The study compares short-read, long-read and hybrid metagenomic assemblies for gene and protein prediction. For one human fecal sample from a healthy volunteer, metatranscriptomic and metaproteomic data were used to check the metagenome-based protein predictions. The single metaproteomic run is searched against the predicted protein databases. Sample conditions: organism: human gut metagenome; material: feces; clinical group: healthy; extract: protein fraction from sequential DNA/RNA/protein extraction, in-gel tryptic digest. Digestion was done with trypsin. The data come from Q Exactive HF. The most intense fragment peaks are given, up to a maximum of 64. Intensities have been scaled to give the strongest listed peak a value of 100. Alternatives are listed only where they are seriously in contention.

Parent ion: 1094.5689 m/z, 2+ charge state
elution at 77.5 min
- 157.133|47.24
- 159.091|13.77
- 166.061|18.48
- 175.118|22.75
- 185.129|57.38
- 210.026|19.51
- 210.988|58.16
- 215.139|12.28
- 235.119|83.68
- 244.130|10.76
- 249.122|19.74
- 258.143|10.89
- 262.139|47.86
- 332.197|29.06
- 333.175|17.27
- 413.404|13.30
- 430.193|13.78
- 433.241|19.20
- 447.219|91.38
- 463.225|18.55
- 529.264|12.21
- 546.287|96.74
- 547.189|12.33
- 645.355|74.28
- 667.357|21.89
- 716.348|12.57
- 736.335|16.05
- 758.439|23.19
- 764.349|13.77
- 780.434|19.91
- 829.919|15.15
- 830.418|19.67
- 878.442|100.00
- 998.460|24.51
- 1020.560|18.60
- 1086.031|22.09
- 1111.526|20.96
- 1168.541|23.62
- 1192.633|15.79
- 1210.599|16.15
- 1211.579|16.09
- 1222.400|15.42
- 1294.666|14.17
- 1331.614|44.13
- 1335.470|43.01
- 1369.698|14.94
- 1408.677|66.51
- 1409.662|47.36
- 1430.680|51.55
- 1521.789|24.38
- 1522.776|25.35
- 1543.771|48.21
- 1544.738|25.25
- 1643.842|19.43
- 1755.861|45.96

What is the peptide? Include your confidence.
AIFTPHIDTGDYVIVVNADK (99%)

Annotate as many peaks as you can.
157.133 a2, 185.129 b2, 235.119 int. PH, 244.130 y2-H2O, 249.122 int. FT, 262.139 y2, 332.197 b3, 333.175 y3, 430.193 y4-NH3, 433.241 b4, 447.219 y4, 463.225 int. PHID, 529.264 y5-NH3, 546.287 y5, 645.355 y6, 667.357 b6, 758.439 y7, 780.434 b7, 829.919 y15^2+, 830.418 y15^2+ M+1, 878.442 y16^2+, 1020.560 y9, 1168.541 b11, 1192.633 y11, 1331.614 b12, 1408.677 y13, 1430.680 b13, 1521.789 y14, 1543.771 b14, 1755.861 y16

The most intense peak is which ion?
The peak at m/z 878.442 is assigned to y16^2+, which represents the last 16 residues (PHIDTGDYVIVVNADK), charge 2+.

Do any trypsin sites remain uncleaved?
There are none.